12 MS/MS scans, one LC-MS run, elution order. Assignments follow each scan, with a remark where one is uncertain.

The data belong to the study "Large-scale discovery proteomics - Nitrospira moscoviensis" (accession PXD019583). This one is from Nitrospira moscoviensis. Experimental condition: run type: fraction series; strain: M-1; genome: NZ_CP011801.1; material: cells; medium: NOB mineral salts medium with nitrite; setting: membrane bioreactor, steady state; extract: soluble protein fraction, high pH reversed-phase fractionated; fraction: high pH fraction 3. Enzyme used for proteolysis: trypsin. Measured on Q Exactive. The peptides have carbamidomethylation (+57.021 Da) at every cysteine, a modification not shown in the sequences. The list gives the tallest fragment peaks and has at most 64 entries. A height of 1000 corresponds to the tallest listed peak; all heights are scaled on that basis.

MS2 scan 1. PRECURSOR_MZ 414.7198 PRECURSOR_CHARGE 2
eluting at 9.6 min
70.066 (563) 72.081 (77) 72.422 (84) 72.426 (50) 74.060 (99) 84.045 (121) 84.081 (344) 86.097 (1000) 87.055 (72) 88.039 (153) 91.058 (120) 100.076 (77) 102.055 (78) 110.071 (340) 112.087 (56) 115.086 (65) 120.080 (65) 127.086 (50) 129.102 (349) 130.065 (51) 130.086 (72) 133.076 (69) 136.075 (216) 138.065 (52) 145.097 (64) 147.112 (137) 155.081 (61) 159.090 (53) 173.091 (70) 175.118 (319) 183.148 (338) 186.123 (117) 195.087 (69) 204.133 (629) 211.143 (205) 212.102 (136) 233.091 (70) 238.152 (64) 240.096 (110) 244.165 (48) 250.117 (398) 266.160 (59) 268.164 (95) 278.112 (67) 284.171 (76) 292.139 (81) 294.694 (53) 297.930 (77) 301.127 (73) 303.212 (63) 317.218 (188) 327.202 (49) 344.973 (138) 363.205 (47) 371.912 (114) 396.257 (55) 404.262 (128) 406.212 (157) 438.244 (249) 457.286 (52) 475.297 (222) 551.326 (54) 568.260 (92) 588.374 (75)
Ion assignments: 147.112 = y1 +K; 284.171 = y2 +H; 438.244 = y4 +PG; 551.326 = y5 +I; 278.112 = b2 +NY; 129.102 = y1-H2O; 130.086 = y1-NH3; 266.160 = y2-H2O; 87.055 = a1; 250.117 = a2; 363.205 = a3; 268.164 = internal IPG; 292.139 = internal PGH; 70.066 = imm(P); 84.081 = imm(K-NH3); 86.097 = imm(L/I); 110.071 = imm(H); 136.075 = imm(Y)
Candidate: NYIPGHK
Posterior probability: 0.95
Other possibilities: -
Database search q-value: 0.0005
Stretches of unproven order: N1-Y2, P4-G5

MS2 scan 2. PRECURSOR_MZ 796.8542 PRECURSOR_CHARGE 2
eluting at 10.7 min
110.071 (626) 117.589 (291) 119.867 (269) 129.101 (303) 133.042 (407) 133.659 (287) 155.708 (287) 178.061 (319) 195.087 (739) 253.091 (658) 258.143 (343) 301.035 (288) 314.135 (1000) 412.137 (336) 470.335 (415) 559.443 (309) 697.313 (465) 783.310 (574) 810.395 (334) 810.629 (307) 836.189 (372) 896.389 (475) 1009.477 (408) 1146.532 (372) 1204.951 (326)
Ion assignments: 783.310 = y6; 896.389 = y7 +I; 1009.477 = y8 +L; 1146.532 = y9 +H; 195.087 = b2 +GH; 697.313 = b6; 810.395 = b7 +I; 129.101 = y1-H2O; 258.143 = y2-NH3; 314.135 = b3-H2O; 253.091 = internal HD; 110.071 = imm(H); 133.042 = imm(C(cam))
Candidate: GHHDHLICTSCQK
Posterior probability: 0.90
Other possibilities: -
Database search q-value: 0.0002
Stretches of unproven order: G1-H2, H3-D4, C8-K13

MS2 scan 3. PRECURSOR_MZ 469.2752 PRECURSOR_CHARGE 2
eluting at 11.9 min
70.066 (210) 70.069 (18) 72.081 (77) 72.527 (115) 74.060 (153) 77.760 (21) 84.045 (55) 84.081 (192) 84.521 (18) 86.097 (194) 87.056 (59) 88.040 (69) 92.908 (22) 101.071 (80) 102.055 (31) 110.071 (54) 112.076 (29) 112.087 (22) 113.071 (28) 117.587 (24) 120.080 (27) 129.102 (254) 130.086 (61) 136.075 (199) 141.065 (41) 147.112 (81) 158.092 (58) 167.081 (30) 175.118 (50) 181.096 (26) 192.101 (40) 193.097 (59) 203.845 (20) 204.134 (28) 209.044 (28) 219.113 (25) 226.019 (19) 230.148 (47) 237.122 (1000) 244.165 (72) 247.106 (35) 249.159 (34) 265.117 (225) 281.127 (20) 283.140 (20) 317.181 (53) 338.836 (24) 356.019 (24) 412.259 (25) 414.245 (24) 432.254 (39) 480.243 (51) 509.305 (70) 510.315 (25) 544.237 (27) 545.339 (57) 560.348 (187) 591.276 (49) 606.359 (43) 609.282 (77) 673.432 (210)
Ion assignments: 147.112 = y1 +K; 560.348 = y5; 673.432 = y6 +L; 265.117 = b2 +TY; 129.102 = y1-H2O; 130.086 = y1-NH3; 247.106 = b2-H2O; 74.060 = a1; 237.122 = a2; 414.245 = internal GTVR; 72.081 = imm(V); 84.081 = imm(K-NH3); 86.097 = imm(L/I); 112.087 = imm(R-NH3); 136.075 = imm(Y)
Candidate: TYLGTVRK
Posterior probability: 0.90
Other possibilities: -
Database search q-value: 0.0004
Stretches of unproven order: T1-Y2, G4-R7

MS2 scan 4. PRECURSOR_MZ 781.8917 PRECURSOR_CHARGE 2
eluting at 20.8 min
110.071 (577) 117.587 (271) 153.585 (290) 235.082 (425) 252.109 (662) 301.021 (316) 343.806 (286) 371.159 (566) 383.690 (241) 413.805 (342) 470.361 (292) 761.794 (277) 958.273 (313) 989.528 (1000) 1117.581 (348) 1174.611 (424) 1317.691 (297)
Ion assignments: 989.528 = y9; 1117.581 = y10 +Q; 1174.611 = y11 +G; 252.109 = b2 +HN; 235.082 = b2-NH3; 371.159 = b3-H2O; 110.071 = imm(H)
Candidate: HNHGQPVAEGVVYR
Posterior probability: 0.90
Other possibilities: -
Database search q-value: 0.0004
Stretches of unproven order: H1-N2, P6-R14

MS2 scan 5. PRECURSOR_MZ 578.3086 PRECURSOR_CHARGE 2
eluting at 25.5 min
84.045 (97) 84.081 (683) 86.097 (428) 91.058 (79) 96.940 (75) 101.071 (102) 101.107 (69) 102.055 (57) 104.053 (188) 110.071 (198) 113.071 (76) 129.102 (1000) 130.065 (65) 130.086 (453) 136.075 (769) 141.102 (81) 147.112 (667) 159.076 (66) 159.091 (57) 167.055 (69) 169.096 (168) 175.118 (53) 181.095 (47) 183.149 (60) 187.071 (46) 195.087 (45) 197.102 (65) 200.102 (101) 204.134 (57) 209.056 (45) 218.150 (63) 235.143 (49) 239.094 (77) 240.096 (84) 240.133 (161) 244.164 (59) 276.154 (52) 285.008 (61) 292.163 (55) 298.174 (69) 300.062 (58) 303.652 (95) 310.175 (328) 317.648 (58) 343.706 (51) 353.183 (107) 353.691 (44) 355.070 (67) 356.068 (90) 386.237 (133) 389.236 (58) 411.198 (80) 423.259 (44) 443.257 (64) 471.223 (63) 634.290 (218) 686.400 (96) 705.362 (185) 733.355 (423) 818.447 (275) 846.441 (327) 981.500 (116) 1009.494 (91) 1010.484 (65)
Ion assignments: 147.112 = y1 +K; 310.175 = y2 +Y; 423.259 = y3 +L; 471.223 = b4; 634.290 = b5 +Y; 317.648 = b5²⁺; 733.355 = b6 +V; 846.441 = b7 +L; 1009.494 = b8 +Y; 129.102 = y1-H2O; 130.086 = y1-NH3; 292.163 = y2-H2O; 197.102 = b2-NH3; 705.362 = a6; 818.447 = a7; 84.045 = imm(E-H2O); 84.081 = imm(K-NH3); 86.097 = imm(L/I); 101.071 = imm(Q); 101.107 = imm(K); 102.055 = imm(E); 136.075 = imm(Y)
Candidate: GREQYVLYK
Posterior probability: 0.99
Other possibilities: -
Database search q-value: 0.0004
Stretches of unproven order: G1-Q4

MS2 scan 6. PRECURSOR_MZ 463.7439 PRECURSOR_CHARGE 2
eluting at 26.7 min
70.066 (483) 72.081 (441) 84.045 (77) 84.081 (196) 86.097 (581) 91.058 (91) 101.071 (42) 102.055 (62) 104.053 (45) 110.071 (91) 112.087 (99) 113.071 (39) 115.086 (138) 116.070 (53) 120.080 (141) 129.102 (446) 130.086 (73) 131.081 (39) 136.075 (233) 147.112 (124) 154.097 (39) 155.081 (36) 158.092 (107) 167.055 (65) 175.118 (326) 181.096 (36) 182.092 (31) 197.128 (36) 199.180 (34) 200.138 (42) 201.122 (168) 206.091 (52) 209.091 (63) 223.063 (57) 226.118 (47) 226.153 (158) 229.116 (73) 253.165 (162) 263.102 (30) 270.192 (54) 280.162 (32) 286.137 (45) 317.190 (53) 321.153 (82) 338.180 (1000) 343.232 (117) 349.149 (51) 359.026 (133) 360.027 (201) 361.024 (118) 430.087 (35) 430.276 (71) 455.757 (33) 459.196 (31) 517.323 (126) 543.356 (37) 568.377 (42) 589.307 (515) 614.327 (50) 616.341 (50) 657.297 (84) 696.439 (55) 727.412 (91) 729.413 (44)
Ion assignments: 175.118 = y1 +R; 338.180 = y2 +Y; 657.297 = y5 +GFD; 270.192 = b2 +LR; 589.307 = b5 +GFD; 158.092 = y1-NH3; 321.153 = y2-NH3; 253.165 = b2-NH3; 263.102 = internal FD; 86.097 = imm(L/I); 112.087 = imm(R-NH3); 120.080 = imm(F); 136.075 = imm(Y)
Candidate: LRGFDYR
Posterior probability: 0.75
Other possibilities: other (prob. 0.25)

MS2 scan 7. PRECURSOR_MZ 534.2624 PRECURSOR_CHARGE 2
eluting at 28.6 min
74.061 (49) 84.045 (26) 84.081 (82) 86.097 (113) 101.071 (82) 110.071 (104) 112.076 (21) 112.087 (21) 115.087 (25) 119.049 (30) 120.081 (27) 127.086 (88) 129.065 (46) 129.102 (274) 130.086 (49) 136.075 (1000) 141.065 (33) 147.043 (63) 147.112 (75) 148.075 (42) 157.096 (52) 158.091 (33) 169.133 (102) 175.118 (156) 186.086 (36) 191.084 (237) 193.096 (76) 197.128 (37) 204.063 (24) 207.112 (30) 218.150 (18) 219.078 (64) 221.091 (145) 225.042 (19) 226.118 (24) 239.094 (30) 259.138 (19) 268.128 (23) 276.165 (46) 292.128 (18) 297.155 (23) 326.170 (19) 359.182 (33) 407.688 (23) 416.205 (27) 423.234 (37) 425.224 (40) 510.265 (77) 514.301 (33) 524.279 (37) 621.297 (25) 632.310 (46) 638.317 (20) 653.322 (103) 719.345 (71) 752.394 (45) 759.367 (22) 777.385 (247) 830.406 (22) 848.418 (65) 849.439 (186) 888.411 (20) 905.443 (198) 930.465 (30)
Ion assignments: 175.118 = y1 +R; 524.279 = y4 +SYV; 653.322 = y5 +E; 752.394 = y6 +V; 849.439 = y7 +P; 425.224 = y7²⁺; 219.078 = b2 +M(+15.99)A; 158.091 = y1-NH3; 191.084 = a2; 326.170 = internal PVE; 84.045 = imm(E-H2O); 112.087 = imm(R-NH3); 136.075 = imm(Y)
Candidate: M(+15.99)APVESYVR
Posterior probability: 0.99
Other possibilities: -
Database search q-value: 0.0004
Stretches of unproven order: M1-A2, S6-V8

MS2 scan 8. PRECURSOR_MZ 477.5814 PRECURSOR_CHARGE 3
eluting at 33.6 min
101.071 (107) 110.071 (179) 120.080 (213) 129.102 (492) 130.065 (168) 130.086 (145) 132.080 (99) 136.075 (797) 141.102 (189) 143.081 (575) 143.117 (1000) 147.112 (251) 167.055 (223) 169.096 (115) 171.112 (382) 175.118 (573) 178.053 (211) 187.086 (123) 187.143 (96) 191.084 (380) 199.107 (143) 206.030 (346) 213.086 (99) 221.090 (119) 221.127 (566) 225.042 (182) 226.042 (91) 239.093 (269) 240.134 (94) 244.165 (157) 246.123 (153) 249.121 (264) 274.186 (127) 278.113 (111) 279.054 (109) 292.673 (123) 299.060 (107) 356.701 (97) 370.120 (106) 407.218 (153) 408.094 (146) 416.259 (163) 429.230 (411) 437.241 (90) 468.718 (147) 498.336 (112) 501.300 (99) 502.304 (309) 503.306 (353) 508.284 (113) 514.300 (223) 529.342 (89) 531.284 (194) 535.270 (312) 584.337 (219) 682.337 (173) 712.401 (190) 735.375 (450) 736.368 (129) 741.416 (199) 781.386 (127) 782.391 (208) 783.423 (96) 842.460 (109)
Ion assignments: 175.118 = y1 +R; 429.230 = y7²⁺; 535.270 = y9²⁺ +PD; 249.121 = b2 +TF; 221.127 = a2; 101.071 = imm(Q); 120.080 = imm(F)
Candidate: TFIPDTPEAQRR
Posterior probability: 0.90
Other possibilities: -
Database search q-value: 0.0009
Stretches of unproven order: T1-F2, P4-D5, T6-R11

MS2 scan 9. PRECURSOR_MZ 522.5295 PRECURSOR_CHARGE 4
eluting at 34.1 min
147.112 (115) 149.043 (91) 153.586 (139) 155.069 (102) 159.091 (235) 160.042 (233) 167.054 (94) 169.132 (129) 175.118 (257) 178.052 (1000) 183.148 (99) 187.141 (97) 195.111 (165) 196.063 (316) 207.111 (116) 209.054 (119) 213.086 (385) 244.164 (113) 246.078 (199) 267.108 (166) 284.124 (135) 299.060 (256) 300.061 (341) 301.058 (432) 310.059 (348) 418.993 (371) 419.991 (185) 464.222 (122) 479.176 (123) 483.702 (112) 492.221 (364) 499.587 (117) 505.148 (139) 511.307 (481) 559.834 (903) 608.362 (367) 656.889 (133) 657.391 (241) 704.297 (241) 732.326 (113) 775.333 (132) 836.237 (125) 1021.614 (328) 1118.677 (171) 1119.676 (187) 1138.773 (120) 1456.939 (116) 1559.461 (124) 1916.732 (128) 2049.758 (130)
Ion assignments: 147.112 = y1 +K; 244.164 = y2 +P; 1021.614 = y9; 511.307 = y9²⁺; 1118.677 = y10 +P; 559.834 = y10²⁺; 608.362 = y11²⁺ +P; 656.889 = y12²⁺ +P; 267.108 = b2 +HE; 492.221 = b5 +GPA; 704.297 = b7 +PD; 775.333 = b8 +A; 464.222 = a5; 284.124 = internal EGP; 1119.676 = y10 M+1
Candidate: HEGPAPDAPPPPVISRPQPK
Posterior probability: 0.90
Other possibilities: -
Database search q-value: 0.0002
Stretches of unproven order: H1-E2, G3-A5, P6-D7, P12-Q18

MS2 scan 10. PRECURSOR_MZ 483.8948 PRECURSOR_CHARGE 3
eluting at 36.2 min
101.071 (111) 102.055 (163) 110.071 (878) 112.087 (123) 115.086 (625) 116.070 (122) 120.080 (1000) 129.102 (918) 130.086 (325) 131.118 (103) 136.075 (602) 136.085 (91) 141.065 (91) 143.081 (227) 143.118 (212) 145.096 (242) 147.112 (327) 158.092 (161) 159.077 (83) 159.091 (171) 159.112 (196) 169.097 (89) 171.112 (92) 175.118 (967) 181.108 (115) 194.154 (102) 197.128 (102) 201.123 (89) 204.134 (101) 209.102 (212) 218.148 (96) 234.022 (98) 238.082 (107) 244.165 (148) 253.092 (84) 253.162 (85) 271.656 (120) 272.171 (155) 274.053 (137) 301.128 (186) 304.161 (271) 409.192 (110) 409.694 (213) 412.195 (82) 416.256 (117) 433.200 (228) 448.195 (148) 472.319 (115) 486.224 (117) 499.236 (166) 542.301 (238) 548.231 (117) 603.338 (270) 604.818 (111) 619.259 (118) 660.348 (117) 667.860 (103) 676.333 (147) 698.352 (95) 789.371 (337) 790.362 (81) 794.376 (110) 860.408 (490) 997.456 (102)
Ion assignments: 175.118 = y1 +R; 304.161 = y2 +E; 433.200 = y3 +E; 548.231 = y4 +D; 789.371 = y7 +GLA; 860.408 = y8 +A; 997.456 = y9 +H; 499.236 = y9²⁺; 143.081 = b2 +AA; 158.092 = y1-NH3; 301.128 = y5-H2O²⁺; 115.086 = a2; 143.118 = internal GL-CO; 171.112 = internal GL; 181.108 = internal HA-CO; 209.102 = internal HA; 448.195 = internal FYH; 102.055 = imm(E); 110.071 = imm(H); 112.087 = imm(R-NH3); 120.080 = imm(F); 136.075 = imm(Y)
Candidate: AAFYHAGLADEER
Posterior probability: 0.99
Other possibilities: -
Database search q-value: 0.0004
Stretches of unproven order: F3-Y4, G7-A9

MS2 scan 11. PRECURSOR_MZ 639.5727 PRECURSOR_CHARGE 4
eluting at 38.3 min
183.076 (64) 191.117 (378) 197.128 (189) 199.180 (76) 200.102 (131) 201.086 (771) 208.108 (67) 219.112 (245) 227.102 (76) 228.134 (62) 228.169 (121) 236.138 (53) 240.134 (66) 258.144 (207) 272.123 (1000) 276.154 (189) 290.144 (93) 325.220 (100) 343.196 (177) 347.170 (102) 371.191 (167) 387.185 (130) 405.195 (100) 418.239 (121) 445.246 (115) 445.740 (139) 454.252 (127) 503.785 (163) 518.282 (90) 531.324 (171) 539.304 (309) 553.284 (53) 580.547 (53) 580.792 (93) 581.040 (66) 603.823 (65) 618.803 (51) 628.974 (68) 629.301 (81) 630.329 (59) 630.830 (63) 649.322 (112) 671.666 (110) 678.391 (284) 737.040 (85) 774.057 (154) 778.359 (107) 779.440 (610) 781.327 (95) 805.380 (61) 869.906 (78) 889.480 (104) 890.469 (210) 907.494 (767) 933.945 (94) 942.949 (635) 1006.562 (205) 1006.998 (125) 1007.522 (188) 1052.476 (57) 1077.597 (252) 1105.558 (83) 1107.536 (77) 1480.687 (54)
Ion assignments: 276.154 = y2 +EK; 405.195 = y3 +E; 518.282 = y4 +I; 649.322 = y5 +M; 778.359 = y6 +E; 942.949 = y16²⁺; 628.974 = y16³⁺; 1006.998 = y17²⁺ +K; 671.666 = y17³⁺; 737.040 = y19³⁺ +PV; 219.112 = b2 +FA; 347.170 = b3 +Q; 258.144 = y2-H2O; 387.185 = y3-H2O; 933.945 = y16-H2O²⁺; 191.117 = a2; 325.220 = internal PVK
Candidate: FAQPVKPGEDRPEPTKEMIEEK
Posterior probability: 0.90
Other possibilities: -
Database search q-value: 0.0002
Stretches of unproven order: F1-A2, P4-V5, P7-K16, E21-K22

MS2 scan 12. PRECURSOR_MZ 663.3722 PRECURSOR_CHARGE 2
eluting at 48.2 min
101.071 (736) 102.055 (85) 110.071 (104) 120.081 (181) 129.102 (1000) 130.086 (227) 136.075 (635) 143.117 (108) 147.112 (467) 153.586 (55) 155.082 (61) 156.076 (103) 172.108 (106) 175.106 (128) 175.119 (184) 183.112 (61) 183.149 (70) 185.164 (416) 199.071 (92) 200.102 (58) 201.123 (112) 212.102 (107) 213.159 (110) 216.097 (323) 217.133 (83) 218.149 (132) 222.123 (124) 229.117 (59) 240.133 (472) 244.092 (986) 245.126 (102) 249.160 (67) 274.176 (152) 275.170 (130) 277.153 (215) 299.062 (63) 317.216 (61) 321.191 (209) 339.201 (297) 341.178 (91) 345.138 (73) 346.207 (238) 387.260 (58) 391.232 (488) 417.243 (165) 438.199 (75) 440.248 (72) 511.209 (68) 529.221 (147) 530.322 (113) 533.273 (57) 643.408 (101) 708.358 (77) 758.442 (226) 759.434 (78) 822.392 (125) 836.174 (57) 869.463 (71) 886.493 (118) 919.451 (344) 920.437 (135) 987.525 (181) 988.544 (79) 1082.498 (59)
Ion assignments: 147.112 = y1 +K; 218.149 = y2 +A; 275.170 = y3 +G; 346.207 = y4 +A; 417.243 = y5 +A; 530.322 = y6 +L; 643.408 = y7 +L; 758.442 = y8 +D; 886.493 = y9 +Q; 240.133 = b2 +(-17.03)-QK; 339.201 = b3 +V; 440.248 = b4 +T; 129.102 = y1-H2O; 130.086 = y1-NH3; 201.123 = y2-NH3; 869.463 = y9-NH3; 222.123 = b2-H2O; 321.191 = b3-H2O; 200.102 = internal AAG; 345.138 = internal TQD; 101.071 = imm(Q)
Candidate: (-17.03)-QKVTQDLLAAGAK
Posterior probability: 0.99
Other possibilities: -
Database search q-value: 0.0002
Stretches of unproven order: Q1-K2